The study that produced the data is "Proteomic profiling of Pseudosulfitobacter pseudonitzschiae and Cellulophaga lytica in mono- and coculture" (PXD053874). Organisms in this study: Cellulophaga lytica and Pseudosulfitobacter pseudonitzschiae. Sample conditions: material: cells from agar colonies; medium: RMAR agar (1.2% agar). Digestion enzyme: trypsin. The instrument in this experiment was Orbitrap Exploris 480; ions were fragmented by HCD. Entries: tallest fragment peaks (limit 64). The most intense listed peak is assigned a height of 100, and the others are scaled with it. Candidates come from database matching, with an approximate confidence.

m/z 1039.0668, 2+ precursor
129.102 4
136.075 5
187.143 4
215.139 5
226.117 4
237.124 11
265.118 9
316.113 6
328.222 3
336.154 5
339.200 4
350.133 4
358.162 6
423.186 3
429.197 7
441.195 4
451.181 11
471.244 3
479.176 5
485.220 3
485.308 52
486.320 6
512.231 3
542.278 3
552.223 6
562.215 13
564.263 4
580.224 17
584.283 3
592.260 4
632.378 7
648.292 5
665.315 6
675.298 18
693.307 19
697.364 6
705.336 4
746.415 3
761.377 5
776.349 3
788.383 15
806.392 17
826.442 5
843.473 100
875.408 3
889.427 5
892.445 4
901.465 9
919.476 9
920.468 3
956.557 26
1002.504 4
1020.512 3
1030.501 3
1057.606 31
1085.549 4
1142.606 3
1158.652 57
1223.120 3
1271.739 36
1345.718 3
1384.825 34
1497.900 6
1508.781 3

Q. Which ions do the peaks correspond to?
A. 485.308 (y4+), 632.378 (y5+), 746.415 (y6+), 843.473 (y7+), 956.557 (y8+), 1057.606 (y9+), 1158.652 (y10+), 1271.739 (y11+), 1384.825 (y12+), 1497.900 (y13+), 265.118 (b2+), 336.154 (b3+), 451.181 (b4+), 580.224 (b5+), 693.307 (b6+), 806.392 (b7+), 919.476 (b8+), 1020.512 (b9+), 129.102 (y1-H2O+), 826.442 (y7-NH3+), 562.215 (b5-H2O+), 675.298 (b6-H2O+), 788.383 (b7-H2O+), 901.465 (b8-H2O+), 1002.504 (b9-H2O+), 237.124 (a2+), 423.186 (a4+), 665.315 (a6+), 187.143 (internal LT-CO), 215.139 (internal LT), 226.117 (internal PQ), 316.113 (internal ADE), 328.222 (internal LLT), 339.200 (internal PQL), 350.133 (internal YAD), 358.162 (internal DEI), 429.197 (internal ADEI), 471.244 (internal DEIL), 479.176 (internal YADE), 584.283 (internal PNFPQ), 697.364 (internal PNFPQL), 136.075 (imm(Y))

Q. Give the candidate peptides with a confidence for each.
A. TYADEILLTTLPNFPQLK 0.99

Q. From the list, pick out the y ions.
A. y4, y5, y6, y7, y8, y9, y10, y11, y12 and y13.